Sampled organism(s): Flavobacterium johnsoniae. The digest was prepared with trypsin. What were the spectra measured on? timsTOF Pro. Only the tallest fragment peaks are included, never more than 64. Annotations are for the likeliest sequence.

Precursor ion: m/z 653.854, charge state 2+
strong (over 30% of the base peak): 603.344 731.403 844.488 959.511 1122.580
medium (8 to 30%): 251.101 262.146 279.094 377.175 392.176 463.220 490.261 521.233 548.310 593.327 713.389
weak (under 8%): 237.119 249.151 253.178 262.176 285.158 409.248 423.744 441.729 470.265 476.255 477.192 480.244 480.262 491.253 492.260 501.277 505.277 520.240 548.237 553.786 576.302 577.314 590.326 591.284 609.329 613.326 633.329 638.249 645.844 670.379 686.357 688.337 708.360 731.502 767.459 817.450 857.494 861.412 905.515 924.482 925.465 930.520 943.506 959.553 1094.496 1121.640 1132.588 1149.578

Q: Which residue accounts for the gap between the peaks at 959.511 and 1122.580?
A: The residue matching the gap of 163.069 is tyrosine (Y), residue mass 163.063.

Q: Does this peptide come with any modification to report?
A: None.

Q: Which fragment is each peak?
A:
* 262.146 = y2
* 377.175 = y3
* 490.261 = y4
* 603.344 = y5
* 731.403 = y6
* 844.488 = y7
* 959.511 = y8
* 480.262 = y8++
* 1122.580 = y9
* 463.220 = b4
* 576.302 = b5
* 817.450 = b7
* 930.520 = b8
* 1132.588 = b10
* 713.389 = y6-H2O
* 609.329 = y10-H2O++
* 686.357 = b6-H2O
* 548.310 = a5
* 520.240 = internal YDLQ

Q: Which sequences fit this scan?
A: AIYDLQLIDSR
Estimated confidence: 0.99

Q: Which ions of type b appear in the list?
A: b4, b5, b7, b8 and b10.

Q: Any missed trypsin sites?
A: None were missed.

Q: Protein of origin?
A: C4-type zinc ribbon domain-containing protein (SAMN05444388_103218, A0A1M7DL79), residues 15 to 25 (other genes whose proteins hold it: 1).